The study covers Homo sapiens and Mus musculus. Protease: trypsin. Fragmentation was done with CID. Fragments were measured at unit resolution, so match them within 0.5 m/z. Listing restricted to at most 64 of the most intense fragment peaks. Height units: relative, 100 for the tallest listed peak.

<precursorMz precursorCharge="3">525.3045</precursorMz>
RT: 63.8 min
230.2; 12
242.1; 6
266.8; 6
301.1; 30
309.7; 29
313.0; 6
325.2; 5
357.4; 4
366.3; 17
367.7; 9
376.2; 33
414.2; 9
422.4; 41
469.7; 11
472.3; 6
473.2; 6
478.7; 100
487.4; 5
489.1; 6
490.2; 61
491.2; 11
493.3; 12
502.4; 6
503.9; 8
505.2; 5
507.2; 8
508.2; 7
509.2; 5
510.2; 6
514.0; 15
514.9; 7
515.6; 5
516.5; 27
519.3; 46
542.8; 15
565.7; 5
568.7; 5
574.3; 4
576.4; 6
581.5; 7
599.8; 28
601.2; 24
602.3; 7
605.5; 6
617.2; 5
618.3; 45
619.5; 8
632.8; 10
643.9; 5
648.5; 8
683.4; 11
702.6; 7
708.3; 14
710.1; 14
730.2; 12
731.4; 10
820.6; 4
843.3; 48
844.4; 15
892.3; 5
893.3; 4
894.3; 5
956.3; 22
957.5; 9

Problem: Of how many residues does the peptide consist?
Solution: It contains 9 residues.

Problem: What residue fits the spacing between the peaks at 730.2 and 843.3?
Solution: The gap is 113.1, which matches leucine or isoleucine (L/I), residue mass 113.1.

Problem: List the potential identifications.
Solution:
1) (+229.16)-QENELLQNK(+229.16), 99%

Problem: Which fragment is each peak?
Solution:
376.2	y1+
490.2	y2+
618.3	y3+
309.7	y3++
366.3	y4++
487.4	y6++
601.2	b3+
730.2	b4+
843.3	b5+
422.4	b5++
478.7	b6++
542.8	b7++
469.7	b6-H2O++
599.8	b8++ or y8-H2O++
519.3	prec-H2O+++
491.2	y2+ isotope
602.3	b3+ isotope
619.5	y3+ isotope

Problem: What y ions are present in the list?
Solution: y1, y2, y3, y4 and y6.

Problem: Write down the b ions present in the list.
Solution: b3, b4, b5, b6 and b7.

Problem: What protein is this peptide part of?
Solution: Macoilin (MACO1, Q8N5G2, Homo sapiens), residues 430 to 438; number of other genes with the same peptide: 1.